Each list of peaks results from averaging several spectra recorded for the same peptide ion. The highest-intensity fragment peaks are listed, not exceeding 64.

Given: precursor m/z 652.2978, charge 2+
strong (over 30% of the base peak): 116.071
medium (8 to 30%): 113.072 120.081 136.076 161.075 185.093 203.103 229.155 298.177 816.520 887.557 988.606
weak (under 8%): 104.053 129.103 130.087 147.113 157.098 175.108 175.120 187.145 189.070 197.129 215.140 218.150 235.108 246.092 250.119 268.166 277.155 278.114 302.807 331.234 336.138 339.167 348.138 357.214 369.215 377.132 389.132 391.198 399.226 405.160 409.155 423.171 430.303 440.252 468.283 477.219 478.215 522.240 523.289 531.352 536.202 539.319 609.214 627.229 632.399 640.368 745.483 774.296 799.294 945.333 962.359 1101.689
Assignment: GMFSMMNYLLP [very high, 99%]
Modified residues: none | Theoretical neutral mass: 1302.5811 Da | Bond coverage: 7 of 10 | From protein: Phosphoenolpyruvate carboxykinase (ATP) (pckA, P22259) | Taxon: Escherichia coli | Residues whose order the peaks leave open: G1-M2, M5-N7
Labelled peaks: 104.053 (M immonium), 116.071 (y1), 120.081 (F immonium), 136.076 (Y immonium), 161.075 (a2), 189.070 (b2), 229.155 (y2), 235.108 (int(FS)), 246.092 (int(MN)), 250.119 (int(NY-CO)), 277.155 (int(YL)), 278.114 (int(NY)), 336.138 (b3), 377.132 (int(MMN)), 391.198 (int(NYL)), 405.160 (b4-H2O), 409.155 (int(MNY)), 423.171 (b4), 522.240 (int(MNYL)), 536.202 (b5-H2O), 799.294 (b7), 945.333 (b8-NH3), 962.359 (b8)

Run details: Sample source (organism): Escherichia coli. The peptide ions were fragmented by HCD.